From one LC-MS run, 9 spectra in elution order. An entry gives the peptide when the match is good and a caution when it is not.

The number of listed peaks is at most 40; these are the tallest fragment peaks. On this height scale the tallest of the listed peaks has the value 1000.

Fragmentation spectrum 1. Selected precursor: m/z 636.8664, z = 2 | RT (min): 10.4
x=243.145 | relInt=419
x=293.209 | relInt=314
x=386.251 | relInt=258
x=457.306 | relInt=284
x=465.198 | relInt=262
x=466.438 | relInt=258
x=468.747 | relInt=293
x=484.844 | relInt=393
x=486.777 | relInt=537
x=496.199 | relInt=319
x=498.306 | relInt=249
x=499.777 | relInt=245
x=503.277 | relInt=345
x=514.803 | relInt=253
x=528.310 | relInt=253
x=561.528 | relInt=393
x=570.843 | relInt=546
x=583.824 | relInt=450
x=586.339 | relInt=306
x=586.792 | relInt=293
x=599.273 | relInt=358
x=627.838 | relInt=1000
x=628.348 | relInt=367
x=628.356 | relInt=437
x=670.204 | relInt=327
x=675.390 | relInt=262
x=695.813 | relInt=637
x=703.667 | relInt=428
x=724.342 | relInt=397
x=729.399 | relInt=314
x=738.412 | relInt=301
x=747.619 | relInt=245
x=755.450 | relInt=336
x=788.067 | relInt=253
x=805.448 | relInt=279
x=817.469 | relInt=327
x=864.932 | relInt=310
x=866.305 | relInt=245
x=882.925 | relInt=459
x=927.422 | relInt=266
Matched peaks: b11++ 570.843, parent-NH3++ 628.356, b7+ 755.450, y11++ 586.339, b7-NH3+ 738.412, b5+ 528.310
Hits:
1. TKLNAQVKGSLN (probable)

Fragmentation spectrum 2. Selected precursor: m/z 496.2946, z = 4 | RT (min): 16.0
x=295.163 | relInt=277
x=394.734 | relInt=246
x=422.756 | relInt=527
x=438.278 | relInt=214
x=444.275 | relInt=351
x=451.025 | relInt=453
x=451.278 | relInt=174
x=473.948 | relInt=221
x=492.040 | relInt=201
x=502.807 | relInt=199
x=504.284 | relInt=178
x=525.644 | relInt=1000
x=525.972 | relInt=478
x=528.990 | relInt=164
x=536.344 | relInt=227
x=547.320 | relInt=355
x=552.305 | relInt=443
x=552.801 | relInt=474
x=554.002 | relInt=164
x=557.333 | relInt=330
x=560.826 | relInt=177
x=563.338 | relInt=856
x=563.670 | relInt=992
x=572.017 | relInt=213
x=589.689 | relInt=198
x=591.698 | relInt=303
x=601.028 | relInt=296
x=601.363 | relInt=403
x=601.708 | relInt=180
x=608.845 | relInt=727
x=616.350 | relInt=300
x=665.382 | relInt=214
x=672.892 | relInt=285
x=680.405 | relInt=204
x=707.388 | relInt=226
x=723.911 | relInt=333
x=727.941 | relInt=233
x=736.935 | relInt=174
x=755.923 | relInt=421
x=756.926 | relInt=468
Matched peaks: b13+++ 525.644, b14+++ M+1 563.670, b14+++ 563.338, y12++ 755.923, b15+++ M+1 601.363, b12++ 723.911, b15+++ 601.028, y2+ 295.163, y4+ 536.344, y11++ 707.388, parent-NH3++++ 492.040, y14+++ 589.689, y12+++ 504.284
Hits:
1. SKKKPDELRNLHKLLY (probable)

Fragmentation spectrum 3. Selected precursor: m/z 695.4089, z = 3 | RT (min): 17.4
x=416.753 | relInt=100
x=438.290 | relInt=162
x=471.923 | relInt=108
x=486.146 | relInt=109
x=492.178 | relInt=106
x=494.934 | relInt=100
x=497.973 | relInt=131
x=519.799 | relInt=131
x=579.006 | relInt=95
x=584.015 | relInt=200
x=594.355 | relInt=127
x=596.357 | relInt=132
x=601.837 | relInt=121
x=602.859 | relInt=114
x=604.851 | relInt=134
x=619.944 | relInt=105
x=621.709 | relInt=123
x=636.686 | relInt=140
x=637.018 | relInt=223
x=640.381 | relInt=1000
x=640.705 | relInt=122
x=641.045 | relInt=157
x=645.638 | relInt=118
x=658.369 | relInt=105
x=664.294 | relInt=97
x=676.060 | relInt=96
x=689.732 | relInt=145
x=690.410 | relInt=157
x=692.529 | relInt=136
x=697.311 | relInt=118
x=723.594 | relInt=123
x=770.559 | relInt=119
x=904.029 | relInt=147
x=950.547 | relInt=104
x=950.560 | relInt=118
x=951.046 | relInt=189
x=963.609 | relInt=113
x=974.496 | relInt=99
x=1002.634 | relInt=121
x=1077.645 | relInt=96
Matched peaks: y15++ M+1 951.046, b4+ 438.290, parent-NH3+++ 689.732, y10++ 602.859, y11-NH3++ 658.369, y15++ 950.547, y7-NH3++ 416.753
Hits:
1. ALPRWKQQNIKKEKGLF (uncertain)

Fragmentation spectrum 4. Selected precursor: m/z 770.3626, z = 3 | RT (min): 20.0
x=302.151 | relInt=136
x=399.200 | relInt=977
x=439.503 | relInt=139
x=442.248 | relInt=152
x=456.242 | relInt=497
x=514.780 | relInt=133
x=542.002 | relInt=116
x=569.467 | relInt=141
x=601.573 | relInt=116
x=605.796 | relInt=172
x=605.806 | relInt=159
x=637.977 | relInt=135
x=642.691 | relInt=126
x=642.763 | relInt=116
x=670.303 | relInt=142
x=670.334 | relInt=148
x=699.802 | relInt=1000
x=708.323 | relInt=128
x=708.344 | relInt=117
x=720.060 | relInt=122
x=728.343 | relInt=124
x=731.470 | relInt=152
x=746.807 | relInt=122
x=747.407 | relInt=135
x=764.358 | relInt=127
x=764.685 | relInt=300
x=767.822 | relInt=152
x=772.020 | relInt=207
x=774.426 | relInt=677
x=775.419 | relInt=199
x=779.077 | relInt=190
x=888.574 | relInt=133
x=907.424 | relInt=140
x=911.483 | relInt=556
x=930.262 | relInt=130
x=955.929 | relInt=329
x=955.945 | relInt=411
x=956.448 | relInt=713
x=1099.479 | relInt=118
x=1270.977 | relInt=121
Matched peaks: y12++ 699.802, y3+ 399.200, b17++ M+1 956.448, b7+ 774.426, b8+ 911.483, b8++ 456.242, b17++ 955.945, parent-NH3+++ 764.685, b11++ 605.806, y5+ 670.334, y2+ 302.151, parent-H2O+++ 764.358, y9+ 1099.479, y11-NH3++ 642.763
Hits:
1. RTAQAFVHPSDQDEGRDPPW (probable)

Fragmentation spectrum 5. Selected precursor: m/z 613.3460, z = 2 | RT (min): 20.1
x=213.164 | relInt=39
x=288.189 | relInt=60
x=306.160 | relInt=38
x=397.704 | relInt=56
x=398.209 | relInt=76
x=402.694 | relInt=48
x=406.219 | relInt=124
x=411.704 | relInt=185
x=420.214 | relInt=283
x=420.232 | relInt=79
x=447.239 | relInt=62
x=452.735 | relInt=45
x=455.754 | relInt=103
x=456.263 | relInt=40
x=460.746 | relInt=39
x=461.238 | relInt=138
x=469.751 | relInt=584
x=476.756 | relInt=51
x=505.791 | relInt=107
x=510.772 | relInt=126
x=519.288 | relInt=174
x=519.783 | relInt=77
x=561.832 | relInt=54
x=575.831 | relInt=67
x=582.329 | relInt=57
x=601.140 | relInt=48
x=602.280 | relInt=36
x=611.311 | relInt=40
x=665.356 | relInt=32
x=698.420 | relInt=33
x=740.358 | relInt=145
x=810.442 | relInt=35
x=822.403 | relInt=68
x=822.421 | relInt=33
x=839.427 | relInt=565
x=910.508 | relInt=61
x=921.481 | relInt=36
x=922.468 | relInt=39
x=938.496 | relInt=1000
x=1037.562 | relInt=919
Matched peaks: b8+ 938.496, b9+ 1037.562, b8++ 469.751, b7+ 839.427, b7++ 420.214, b7-NH3++ 411.704, b9++ 519.288, b6+ 740.358, b8-NH3++ 461.238, b9-NH3++ 510.772, b7-NH3+ 822.403, b10++ 575.831, y3+ 288.189, b5+ 611.311, b8-H2O++ 460.746, b5++ 306.160, b8-NH3+ 921.481
Hits:
1. PKEQQEVVVLG (secure)

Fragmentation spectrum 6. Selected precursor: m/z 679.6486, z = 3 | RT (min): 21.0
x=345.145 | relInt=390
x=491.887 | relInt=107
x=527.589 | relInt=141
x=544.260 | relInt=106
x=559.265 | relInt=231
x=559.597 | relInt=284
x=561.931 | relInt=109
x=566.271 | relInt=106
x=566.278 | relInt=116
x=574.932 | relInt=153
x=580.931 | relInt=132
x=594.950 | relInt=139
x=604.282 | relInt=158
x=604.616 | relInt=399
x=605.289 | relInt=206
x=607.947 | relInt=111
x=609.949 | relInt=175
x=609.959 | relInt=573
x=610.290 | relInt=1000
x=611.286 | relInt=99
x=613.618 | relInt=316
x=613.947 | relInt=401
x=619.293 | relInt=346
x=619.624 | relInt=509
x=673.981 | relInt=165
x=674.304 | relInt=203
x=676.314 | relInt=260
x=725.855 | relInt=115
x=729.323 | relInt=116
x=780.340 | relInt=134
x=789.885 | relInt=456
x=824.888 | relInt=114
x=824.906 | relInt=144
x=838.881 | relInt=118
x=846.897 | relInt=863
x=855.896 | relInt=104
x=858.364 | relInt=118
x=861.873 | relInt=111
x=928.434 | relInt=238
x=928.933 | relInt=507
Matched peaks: b11-NH3++ 610.290, b15++ 846.897, b16++ M+1 928.933, b14++ 789.885, y2+ 345.145, b12++ 676.314, b16++ 928.434, parent-NH3+++ 673.981, b8+ 858.364, b7+ 729.323, b13++ 725.855
Hits:
1. [Acetyl]-AASRDADEIHKDVQNYY (probable)

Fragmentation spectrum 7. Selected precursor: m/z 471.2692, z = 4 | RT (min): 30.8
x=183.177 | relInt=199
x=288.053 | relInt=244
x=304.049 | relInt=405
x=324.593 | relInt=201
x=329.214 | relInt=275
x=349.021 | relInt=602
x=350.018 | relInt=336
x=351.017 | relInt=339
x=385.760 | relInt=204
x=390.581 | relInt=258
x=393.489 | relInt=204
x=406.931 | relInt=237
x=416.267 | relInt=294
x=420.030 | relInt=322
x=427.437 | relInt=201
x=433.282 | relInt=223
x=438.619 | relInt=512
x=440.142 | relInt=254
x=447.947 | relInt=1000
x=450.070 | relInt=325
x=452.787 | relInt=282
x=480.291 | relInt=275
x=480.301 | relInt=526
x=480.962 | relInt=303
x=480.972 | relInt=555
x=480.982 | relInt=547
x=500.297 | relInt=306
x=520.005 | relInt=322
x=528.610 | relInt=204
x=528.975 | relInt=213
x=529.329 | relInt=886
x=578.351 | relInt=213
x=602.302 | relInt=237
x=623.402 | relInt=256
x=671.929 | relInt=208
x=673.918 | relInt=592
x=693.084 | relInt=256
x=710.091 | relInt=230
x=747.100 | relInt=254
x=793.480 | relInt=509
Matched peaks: b12+++ 447.947, b14+++ 529.329, b13+++ 480.301, b14++ 793.480, b5+ 500.297, b15+++ 578.351
Hits:
1. ARGSKIKKLVYPPFFM (uncertain)

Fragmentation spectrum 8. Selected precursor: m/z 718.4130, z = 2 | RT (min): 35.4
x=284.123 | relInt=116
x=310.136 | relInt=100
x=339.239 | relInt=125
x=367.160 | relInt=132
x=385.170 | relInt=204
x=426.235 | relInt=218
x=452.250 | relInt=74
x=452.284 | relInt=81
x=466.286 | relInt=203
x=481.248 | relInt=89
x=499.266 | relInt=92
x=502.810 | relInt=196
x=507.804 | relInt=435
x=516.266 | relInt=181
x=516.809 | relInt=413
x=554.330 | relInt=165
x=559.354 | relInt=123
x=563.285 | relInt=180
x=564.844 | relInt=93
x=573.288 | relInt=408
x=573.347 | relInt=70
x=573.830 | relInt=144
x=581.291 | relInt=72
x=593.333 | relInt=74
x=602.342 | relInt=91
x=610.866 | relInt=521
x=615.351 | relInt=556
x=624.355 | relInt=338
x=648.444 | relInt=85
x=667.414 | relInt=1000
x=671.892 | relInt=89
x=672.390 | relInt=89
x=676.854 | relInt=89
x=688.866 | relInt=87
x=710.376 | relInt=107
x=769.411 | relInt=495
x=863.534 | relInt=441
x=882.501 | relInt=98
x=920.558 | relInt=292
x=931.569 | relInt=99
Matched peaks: b7+ 667.414, b13-H2O++ 615.351, y12++ 610.866, y8+ 769.411, b9+ 863.534, y6+ 573.288, b13++ 624.355, b10+ 920.558, b5+ 426.235, internal GPET 385.170, y5+ 516.266, b6+ 554.330, b12++ 573.830, internal PIK 339.239, internal GPE 284.123, y9+ 882.501, b14-H2O++ M+1 672.390, b14-H2O++ 671.892, internal PIKIPV 648.444, internal PVGPET 581.291
Hits:
1. SGAPIKIPVGPETLG (secure)

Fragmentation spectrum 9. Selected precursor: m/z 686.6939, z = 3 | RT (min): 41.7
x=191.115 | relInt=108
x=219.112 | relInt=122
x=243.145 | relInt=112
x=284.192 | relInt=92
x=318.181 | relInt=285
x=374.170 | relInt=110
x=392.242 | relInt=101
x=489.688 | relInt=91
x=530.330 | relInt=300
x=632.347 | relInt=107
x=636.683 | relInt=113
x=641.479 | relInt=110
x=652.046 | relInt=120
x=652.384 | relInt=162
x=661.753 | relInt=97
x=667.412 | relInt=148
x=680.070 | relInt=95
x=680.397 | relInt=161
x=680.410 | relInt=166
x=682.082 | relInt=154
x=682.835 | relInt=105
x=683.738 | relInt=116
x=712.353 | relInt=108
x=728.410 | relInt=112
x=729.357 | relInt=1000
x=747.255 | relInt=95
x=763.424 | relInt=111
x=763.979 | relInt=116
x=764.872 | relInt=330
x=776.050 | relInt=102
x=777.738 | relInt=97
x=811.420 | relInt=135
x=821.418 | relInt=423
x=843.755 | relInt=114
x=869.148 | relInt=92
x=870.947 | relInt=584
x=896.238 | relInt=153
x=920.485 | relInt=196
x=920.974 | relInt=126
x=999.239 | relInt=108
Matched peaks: y12++ 729.357, y15++ 870.947, y14++ 821.418, y13++ 764.872, b5+ 530.330, b3+ 318.181, y16++ 920.485, b7-H2O+ 680.410, b2+ 219.112, internal PEF 374.170, a2+ 191.115, y5+ 632.347
Hits:
1. AFVVLAPEFLSHDRDQLT (probable)

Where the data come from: Source species: Mus musculus. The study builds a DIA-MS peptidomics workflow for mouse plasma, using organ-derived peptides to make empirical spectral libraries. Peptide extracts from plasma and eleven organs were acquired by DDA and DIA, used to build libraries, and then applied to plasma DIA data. Sample details: material: kidney; extract: endogenous peptide extract. Note that the peptides were measured with no protease digestion. What were the spectra measured on? timsTOF HT.